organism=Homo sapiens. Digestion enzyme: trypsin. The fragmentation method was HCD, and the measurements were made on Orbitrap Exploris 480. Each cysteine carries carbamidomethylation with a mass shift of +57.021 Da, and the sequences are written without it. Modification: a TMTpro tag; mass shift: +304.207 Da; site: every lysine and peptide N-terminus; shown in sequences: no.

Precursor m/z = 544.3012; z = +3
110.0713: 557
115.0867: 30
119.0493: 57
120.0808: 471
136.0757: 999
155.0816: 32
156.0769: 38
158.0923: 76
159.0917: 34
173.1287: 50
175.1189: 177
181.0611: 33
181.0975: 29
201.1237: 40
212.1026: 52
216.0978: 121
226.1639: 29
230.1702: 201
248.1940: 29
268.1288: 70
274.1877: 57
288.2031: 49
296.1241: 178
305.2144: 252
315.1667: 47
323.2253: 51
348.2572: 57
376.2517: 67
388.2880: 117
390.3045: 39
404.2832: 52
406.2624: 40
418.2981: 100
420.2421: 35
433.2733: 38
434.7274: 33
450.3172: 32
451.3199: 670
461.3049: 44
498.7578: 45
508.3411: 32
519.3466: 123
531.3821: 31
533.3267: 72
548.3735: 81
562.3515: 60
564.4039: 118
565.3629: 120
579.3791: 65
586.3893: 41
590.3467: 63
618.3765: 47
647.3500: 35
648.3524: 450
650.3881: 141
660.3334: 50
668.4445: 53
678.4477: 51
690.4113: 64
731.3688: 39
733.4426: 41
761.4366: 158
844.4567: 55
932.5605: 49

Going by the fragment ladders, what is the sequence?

The neutral mass is 1629.882 Da for the 3+ precursor at m/z 544.3012.

For the y series, read from the C-terminus and start from water plus a proton (19.018):
y1 175.1189: +156.1011 = R
y2 274.1877: +99.0688 = V
y 660.3334: +386.1457 = an unread stretch
y 731.3688: +71.0354 = A
y 844.4567: +113.0879 = L/I
MH+ - last y ion: 786.43 = an unread stretch

b-ion ladder, read starting at the N-terminus, from a single proton (1.007):
b1 406.2624: +405.2551 = T with the terminal +304.21
b2 519.3466: +113.0842 = L/I
b3 650.3881: +131.0415 = M

b 650.3881 plus y 844.4567 differs from the neutral mass plus two protons by 137.05 = H

Partial sequence: TLMHLA(386.1457 Da)VR. Read L as L or I.

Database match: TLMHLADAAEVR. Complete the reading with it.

386.1457 = DAAE (calculated 386.144)
Total: 1629.883 Da calculated, 1629.882 Da from the precursor.

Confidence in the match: very high, 99%
Fragment matches:
  110.0713 imm H
  158.0923 y_1-NH3
  175.1189 y_1
  274.1877 y_2
  305.2144 tag ion
  406.2624 b_1
  519.3466 b_2
  650.3881 b_3
  660.3334 y_6
  731.3688 y_7
  844.4567 y_8